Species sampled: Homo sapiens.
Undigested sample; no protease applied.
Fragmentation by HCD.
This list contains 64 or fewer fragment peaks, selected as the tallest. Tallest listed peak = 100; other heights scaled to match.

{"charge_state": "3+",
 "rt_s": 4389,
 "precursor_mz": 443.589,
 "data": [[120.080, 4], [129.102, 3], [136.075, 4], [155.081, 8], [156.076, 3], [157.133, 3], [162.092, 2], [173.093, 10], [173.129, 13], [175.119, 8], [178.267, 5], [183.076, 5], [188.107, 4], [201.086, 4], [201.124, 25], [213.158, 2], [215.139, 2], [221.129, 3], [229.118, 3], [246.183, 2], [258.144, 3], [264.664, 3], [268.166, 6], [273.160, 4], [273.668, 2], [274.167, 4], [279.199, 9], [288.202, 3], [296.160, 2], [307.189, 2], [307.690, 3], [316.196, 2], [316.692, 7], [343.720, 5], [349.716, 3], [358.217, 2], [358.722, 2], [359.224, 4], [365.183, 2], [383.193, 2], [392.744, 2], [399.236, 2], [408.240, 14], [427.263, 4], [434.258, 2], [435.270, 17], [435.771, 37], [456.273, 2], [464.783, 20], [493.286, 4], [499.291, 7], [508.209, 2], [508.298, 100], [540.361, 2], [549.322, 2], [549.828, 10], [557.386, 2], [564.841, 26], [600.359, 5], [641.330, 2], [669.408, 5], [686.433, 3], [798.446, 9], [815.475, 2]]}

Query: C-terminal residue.
Arginine, symbol R.

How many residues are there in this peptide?
Its length is 11 residues.

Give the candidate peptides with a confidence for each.
EAISLEEIRIR
Chance of being right: 0.99

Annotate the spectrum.
173.093 (a2), 173.129 (int. IS-CO), 175.119 (y1), 183.076 (b2-H2O), 201.086 (b2), 201.124 (int. IS), 279.199 (y4(2+)), 288.202 (y2), 296.160 (b3-H2O), 343.720 (y5(2+)), 383.193 (b4-H2O), 399.236 (y6-H2O(2+)), 408.240 (y6(2+)), 456.273 (y7-NH3(2+)), 464.783 (y7(2+)), 499.291 (y8-H2O(2+)), 508.298 (y8(2+)), 540.361 (y4-NH3), 557.386 (y4), 564.841 (y9(2+)), 600.359 (y10(2+)), 669.408 (y5-NH3), 686.433 (y5), 798.446 (y6-NH3), 815.475 (y6)

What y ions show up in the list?
y1, y2, y4, y5, y6, y7, y8, y9 and y10.

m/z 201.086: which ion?
The signal at m/z 201.086 corresponds to b2, namely the first 2 residues (EA), charge 1+.